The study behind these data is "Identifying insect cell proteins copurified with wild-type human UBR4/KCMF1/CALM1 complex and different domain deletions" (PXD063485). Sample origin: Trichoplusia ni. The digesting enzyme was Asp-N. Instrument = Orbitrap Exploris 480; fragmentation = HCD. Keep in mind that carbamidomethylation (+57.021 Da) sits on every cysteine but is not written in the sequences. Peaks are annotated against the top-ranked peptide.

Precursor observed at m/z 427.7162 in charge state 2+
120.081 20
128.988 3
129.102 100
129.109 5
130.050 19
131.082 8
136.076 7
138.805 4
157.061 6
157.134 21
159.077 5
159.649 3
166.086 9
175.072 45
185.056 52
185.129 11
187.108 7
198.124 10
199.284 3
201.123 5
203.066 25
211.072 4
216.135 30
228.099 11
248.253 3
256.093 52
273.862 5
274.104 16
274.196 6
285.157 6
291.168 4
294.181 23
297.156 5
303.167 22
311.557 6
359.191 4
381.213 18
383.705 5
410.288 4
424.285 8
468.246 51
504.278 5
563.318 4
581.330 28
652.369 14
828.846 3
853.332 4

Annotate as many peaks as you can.
166.09,y1 +F
294.18,y2 +K
381.21,y3 +S
468.25,y4 +S
581.33,y5 +I
291.17,y5 2+
652.37,y6 +A
203.07,b2 +DS
274.10,b3 +A
563.32,y5-H2O
185.06,b2-H2O
256.09,b3-H2O
175.07,a2
131.08,int(SA-CO)
157.13,int(AI-CO)
159.08,int(SA)
185.13,int(AI)
198.12,int(SK-H2O)
201.12,int(IS)
216.14,int(SK)
285.16,int(SSK-H2O)
303.17,int(SSK)
359.19,int(SAIS)
120.08,immonium F

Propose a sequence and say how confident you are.
DSAISSKF
Confidence in the match: very strong

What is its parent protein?
Ataxin-2-like protein (LOC113495904, A0A7E5VQT9), residues 124 to 131; it is shared, with other genes numbering 1.

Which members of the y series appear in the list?
y1, y2, y3, y4, y5 and y6.

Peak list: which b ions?
b2 and b3.

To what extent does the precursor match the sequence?
The expected m/z is 427.7164, making the error -0.4 ppm.